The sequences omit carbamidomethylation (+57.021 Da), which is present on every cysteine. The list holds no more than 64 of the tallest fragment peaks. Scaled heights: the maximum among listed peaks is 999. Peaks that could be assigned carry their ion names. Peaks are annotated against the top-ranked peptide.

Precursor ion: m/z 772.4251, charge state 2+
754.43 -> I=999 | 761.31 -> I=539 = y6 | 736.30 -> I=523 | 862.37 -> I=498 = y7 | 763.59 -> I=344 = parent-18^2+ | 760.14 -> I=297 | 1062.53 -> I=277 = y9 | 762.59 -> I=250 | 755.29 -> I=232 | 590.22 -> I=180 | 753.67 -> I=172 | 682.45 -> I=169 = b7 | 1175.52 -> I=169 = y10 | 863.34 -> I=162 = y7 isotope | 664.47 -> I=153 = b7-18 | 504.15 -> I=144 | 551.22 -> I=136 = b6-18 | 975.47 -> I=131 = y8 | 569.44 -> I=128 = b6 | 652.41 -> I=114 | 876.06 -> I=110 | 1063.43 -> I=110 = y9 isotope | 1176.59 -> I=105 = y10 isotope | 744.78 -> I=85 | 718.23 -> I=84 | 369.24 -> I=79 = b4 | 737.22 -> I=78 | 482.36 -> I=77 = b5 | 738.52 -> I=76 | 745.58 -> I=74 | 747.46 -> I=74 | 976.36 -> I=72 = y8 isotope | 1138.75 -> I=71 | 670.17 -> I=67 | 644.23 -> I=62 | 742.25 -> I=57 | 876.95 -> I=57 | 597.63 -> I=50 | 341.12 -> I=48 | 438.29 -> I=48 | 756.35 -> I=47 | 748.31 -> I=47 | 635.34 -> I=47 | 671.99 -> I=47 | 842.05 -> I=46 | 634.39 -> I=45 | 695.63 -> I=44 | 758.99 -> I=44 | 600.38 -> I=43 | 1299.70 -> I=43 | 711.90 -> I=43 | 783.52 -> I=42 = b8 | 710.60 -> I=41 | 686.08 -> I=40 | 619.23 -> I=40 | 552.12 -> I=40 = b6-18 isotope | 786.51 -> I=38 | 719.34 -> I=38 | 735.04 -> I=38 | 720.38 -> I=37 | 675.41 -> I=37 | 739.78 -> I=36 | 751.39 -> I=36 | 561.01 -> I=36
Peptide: LAAILSLTPEQMEK (prob. 90%)
Mods: none | Precursor mass error: +1.9 ppm | Bonds covered: 5 of 13 | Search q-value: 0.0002 | Source protein: PCI domain-containing protein (CHLRE_14g632775v5, A0A2K3CYU3) | Neutral mass: 1542.836 Da

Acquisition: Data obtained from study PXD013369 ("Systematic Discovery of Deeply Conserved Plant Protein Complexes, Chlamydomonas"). The sample was obtained from Chlamydomonas reinhardtii. Experimental condition: run type: fraction series; strain: UTEX 2337 (cell wall-less); material: whole cells; extract: nuclear extract (CelLytic PN kit); method: size exclusion fractionation (BioSep-SEC-s4000), Orbitrap Fusion; fraction: 14. Proteolysis: trypsin. Low-resolution MS/MS; allow 0.5 m/z on fragment masses.